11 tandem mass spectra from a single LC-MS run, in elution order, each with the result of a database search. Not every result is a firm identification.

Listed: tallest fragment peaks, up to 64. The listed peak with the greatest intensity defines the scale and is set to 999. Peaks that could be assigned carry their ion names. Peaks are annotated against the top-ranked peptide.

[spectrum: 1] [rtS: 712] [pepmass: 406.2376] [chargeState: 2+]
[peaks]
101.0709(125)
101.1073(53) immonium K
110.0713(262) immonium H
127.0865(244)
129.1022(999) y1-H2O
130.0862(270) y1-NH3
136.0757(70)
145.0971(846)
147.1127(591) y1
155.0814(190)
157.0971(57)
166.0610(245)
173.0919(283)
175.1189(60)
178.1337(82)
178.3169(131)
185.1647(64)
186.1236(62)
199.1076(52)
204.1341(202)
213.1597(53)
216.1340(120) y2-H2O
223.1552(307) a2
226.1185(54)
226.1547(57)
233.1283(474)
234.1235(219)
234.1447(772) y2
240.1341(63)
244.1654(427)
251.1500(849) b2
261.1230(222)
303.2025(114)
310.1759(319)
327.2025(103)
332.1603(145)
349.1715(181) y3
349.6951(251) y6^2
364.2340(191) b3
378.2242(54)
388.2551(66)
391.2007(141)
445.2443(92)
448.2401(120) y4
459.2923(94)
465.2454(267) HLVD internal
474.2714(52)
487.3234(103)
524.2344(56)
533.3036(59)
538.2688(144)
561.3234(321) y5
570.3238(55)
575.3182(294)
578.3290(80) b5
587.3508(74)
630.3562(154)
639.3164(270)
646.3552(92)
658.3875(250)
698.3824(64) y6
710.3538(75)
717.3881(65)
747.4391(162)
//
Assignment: LHLVDSK
Match confidence: very strong, 99%
Also possible: none found
Mass error: +0.9 ppm; Explained intensity: 44%; Bond coverage: 6 of 6; Precursor neutral mass: 810.461 Da

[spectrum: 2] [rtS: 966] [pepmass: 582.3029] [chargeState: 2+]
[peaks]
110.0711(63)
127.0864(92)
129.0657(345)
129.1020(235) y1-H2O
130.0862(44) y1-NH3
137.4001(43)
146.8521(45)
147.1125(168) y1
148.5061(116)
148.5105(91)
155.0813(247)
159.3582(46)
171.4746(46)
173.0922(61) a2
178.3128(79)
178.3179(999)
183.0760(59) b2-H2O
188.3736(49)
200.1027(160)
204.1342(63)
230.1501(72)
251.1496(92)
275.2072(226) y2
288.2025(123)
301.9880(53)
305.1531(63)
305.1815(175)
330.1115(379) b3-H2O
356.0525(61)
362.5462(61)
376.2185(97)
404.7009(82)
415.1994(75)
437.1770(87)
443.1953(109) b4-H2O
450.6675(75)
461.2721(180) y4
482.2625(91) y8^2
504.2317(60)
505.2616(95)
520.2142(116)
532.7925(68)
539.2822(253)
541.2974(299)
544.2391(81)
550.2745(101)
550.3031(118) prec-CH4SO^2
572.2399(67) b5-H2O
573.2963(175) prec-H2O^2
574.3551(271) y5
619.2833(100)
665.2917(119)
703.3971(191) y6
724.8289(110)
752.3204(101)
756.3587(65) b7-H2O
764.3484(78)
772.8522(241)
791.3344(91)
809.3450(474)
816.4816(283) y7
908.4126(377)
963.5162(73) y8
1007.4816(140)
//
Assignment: EAM[+15.9949]LEIADKK
Match confidence: very strong, 99%
Also possible: none found
Mass error: +0.7 ppm; Explained intensity: 30%; Bond coverage: 7 of 9; Precursor neutral mass: 1162.591 Da

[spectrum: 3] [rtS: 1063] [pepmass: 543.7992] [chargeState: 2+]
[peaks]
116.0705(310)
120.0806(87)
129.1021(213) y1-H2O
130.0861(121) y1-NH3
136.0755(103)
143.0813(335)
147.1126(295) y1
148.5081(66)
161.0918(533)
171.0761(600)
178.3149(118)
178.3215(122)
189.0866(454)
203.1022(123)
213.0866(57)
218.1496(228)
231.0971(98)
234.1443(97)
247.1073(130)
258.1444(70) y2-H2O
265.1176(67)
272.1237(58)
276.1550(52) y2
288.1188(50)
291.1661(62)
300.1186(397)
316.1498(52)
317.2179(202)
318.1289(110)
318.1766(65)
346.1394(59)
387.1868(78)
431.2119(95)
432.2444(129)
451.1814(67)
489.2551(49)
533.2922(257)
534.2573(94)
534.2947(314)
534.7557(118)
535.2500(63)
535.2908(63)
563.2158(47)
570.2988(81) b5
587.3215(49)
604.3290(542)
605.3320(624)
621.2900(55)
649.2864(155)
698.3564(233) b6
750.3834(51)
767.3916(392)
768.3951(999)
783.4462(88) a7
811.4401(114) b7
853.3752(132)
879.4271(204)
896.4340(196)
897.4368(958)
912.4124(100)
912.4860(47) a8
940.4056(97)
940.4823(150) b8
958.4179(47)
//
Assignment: RNDLAQLEK
Match confidence: strong, 90%
Also possible: none found
Mass error: +0.9 ppm; Explained intensity: 12%; Bond coverage: 4 of 8; Precursor neutral mass: 1085.584 Da
Likely interfering peptide: STEYATDVAK [z=2] - b2 (189.09); y2 (218.15); y3 (317.22); b3 (318.13); y4 (432.24); y5 (533.29); y6 (604.33); y7 (767.39); y8 (896.43)

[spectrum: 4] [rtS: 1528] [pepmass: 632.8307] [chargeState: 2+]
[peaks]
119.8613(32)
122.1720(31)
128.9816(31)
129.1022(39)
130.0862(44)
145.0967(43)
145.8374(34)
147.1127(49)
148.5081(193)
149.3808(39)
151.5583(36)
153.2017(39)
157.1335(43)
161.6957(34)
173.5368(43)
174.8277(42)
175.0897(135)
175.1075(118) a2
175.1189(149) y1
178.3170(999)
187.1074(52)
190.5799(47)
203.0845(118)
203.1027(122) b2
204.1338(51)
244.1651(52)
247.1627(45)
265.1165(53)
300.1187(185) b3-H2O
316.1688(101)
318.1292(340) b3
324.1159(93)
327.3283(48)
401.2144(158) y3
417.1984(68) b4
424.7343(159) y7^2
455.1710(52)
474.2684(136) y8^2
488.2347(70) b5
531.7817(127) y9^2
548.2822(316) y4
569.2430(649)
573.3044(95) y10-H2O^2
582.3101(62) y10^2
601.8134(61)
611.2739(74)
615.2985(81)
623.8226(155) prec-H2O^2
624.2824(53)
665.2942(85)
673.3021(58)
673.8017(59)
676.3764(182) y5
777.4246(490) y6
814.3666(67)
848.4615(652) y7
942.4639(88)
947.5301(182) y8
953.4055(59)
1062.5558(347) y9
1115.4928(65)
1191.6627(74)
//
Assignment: TTDVATKFPER
Match confidence: very strong, 99%
Also possible: none found
Mass error: +0.7 ppm; Explained intensity: 50%; Bond coverage: 9 of 10; Precursor neutral mass: 1263.647 Da

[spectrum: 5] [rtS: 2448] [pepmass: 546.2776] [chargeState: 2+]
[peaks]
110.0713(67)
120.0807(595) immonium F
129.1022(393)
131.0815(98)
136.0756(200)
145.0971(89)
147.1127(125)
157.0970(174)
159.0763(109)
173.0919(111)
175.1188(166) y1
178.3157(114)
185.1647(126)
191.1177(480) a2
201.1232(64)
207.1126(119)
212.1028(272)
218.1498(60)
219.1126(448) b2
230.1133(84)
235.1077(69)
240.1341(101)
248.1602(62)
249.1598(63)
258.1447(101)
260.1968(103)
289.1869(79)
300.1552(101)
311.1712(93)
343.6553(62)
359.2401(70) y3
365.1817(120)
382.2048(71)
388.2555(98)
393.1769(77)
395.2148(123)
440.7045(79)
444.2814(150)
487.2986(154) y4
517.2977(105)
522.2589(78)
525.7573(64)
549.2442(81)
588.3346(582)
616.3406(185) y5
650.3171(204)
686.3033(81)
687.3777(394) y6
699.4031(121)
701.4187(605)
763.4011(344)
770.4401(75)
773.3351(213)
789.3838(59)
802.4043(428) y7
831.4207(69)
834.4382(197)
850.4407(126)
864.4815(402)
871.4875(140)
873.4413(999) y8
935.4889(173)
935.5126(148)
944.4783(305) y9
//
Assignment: FAADAEQAIR
Match confidence: very strong, 99%
Also possible: none found
Mass error: -0.1 ppm; Explained intensity: 36%; Bond coverage: 8 of 9; Precursor neutral mass: 1090.541 Da

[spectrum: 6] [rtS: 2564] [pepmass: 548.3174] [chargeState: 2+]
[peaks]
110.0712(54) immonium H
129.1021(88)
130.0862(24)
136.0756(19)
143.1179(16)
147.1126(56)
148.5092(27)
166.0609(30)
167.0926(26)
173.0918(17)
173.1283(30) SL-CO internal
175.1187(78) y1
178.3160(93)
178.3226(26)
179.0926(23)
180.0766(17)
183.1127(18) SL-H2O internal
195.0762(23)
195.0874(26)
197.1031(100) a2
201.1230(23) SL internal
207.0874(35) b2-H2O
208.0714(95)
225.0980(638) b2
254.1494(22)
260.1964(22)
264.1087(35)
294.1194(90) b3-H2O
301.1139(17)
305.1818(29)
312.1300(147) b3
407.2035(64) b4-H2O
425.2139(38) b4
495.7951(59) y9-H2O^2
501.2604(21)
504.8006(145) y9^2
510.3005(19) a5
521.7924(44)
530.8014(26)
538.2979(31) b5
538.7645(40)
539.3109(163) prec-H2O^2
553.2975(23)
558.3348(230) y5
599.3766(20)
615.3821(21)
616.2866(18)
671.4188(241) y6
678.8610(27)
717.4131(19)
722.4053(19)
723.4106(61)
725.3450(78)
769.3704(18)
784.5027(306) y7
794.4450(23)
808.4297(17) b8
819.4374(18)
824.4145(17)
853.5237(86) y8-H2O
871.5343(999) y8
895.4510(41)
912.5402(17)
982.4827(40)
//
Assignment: SHSLLGNVIR
Match confidence: very strong, 99%
Also possible: none found
Mass error: +0.6 ppm; Explained intensity: 73%; Bond coverage: 7 of 9; Precursor neutral mass: 1094.620 Da

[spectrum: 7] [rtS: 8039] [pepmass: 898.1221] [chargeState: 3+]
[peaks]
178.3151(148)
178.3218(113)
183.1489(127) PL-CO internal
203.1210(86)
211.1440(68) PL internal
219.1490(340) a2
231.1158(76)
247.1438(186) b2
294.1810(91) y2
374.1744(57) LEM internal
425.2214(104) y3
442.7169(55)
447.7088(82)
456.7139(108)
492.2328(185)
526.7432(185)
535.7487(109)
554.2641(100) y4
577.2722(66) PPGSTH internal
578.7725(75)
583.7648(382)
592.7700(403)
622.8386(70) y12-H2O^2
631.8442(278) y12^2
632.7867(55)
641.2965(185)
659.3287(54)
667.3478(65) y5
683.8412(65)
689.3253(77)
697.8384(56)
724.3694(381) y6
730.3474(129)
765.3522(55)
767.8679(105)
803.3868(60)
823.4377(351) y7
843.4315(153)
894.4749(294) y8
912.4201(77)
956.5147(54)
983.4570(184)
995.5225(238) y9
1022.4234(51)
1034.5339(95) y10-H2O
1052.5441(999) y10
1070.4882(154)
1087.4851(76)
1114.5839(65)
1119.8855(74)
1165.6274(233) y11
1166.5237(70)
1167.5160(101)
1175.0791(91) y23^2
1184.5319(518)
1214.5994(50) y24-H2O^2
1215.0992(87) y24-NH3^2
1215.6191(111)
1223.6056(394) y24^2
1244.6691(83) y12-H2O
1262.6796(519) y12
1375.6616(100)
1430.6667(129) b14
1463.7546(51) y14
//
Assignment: VFPPGSTHSTFASNPLGTAVGLEMFK
Match confidence: very strong, 99%
Also possible: none found
Mass error: +2.9 ppm; Explained intensity: 54%; Bond coverage: 14 of 25; Precursor neutral mass: 2691.344 Da

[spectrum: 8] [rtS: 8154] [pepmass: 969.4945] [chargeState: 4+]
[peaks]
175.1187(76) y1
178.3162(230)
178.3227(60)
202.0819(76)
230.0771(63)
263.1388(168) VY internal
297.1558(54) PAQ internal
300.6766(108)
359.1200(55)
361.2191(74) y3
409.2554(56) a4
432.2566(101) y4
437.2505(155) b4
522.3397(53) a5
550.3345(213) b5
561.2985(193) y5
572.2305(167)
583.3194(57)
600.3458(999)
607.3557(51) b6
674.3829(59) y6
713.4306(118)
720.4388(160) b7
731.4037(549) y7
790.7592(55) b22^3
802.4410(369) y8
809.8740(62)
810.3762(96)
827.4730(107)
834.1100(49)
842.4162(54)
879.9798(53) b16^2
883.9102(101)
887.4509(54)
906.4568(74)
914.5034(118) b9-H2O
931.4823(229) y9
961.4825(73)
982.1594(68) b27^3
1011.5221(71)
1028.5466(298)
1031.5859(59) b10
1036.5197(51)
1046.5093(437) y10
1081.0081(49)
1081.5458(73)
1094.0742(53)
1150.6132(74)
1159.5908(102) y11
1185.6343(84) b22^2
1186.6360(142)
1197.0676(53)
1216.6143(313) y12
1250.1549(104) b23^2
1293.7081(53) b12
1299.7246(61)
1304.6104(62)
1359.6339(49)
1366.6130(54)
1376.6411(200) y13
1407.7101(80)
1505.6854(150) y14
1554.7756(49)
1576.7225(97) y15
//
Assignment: SVLHLGLPDVYVEHAKPAQMLAEC[+57.0215]GLDEAGIEASVR
Match confidence: very strong, 99%
Also possible: none found
Mass error: +2.5 ppm; Explained intensity: 54%; Bond coverage: 21 of 35; Precursor neutral mass: 3873.949 Da

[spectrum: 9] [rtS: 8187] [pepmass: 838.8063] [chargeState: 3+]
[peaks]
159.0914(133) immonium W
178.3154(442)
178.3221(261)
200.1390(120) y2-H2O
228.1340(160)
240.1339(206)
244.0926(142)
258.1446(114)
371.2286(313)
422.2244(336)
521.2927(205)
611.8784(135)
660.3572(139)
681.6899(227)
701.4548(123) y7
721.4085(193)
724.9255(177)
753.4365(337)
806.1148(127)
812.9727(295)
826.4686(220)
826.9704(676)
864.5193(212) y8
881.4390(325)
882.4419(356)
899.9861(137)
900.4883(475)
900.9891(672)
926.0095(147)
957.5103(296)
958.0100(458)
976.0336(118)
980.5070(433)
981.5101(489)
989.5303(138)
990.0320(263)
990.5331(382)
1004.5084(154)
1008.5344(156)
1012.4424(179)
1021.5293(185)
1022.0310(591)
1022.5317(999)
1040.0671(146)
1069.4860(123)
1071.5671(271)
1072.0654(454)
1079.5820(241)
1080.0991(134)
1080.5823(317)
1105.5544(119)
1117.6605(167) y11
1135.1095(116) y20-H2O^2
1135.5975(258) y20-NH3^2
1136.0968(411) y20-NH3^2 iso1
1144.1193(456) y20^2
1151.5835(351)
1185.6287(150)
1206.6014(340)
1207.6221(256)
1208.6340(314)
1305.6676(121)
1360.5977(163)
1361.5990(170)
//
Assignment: VKEIVDRLEWEGPVYVISAIAK
Match confidence: weak, 60%
Also possible: other (weak, 40%)
Precursor neutral mass: 2513.397 Da
Likely interfering peptide: LIDRPIRPLFPEGFM[+15.9949]NEVQVVC[+57.0215]TVVSTSK [z=4] - y4 (422.22); y5 (521.29); y7 (721.41); y8 (881.44); y9 (980.51); y10 (1079.58)

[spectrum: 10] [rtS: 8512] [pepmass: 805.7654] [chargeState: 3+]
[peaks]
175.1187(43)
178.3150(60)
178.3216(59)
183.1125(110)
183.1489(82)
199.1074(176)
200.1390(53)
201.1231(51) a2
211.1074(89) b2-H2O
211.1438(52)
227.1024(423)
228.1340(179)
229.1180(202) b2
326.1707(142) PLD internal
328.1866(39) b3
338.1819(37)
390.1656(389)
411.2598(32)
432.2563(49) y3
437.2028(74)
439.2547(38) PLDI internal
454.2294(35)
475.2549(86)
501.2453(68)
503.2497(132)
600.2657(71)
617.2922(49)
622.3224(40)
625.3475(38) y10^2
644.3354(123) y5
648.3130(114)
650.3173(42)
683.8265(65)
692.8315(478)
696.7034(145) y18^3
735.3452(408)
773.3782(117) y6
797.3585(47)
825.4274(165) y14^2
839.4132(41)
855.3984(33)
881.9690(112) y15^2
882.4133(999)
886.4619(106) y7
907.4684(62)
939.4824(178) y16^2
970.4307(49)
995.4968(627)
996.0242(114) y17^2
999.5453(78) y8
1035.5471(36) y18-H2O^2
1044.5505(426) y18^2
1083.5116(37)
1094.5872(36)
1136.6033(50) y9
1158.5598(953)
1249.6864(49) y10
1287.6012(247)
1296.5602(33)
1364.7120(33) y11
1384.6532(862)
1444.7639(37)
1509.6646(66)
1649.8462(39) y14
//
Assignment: IDVPLDIGLDDLHLIEPDREK
Match confidence: very strong, 98%
Also possible: none found
Mass error: +2.1 ppm; Explained intensity: 24%; Bond coverage: 14 of 20; Precursor neutral mass: 2414.274 Da
Likely interfering peptide: LNPEYIFSFYYR [z=2] - y1 (175.12); b2 (228.13); y2 (338.18); b4 (454.23); y3 (501.25); b5 (617.29); y4 (648.31); y5 (735.35); y6 (882.41); y7 (995.50); y8 (1158.56); y9 (1287.60); y10 (1384.65)

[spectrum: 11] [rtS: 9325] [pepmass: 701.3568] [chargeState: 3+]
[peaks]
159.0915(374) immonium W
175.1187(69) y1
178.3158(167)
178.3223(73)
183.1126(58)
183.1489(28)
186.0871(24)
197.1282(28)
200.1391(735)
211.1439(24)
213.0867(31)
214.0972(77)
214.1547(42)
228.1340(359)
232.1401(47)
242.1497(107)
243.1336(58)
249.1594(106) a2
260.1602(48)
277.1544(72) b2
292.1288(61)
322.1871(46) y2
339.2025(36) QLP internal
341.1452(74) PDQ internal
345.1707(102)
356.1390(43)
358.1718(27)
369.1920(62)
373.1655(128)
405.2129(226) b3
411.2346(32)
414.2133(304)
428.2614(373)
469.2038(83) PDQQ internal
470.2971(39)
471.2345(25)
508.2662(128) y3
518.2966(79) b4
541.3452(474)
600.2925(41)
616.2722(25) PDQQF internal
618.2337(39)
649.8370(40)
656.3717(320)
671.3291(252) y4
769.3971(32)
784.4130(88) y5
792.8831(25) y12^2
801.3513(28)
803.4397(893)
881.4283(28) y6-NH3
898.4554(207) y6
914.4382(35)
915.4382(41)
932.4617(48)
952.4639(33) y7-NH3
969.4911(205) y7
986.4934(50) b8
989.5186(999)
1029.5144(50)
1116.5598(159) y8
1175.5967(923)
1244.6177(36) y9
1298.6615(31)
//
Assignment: IYQLPDQQFANLYWFR
Match confidence: weak, 50%
Also possible: LYQLPDQQFANLYWFR (weak, 50%)
I/L variants: identical fragment masses.
Precursor neutral mass: 2101.049 Da

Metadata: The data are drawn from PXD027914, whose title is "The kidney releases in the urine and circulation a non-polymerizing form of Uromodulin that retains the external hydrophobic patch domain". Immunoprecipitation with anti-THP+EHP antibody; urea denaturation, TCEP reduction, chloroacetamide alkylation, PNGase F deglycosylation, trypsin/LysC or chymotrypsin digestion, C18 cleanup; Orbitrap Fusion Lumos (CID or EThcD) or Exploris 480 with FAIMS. Experimental condition: organism: Homo sapiens; method: Orbitrap Fusion Lumos, trypsin digest, EThcD. Cleavage enzyme: trypsin. The spectra were recorded with HCD fragmentation.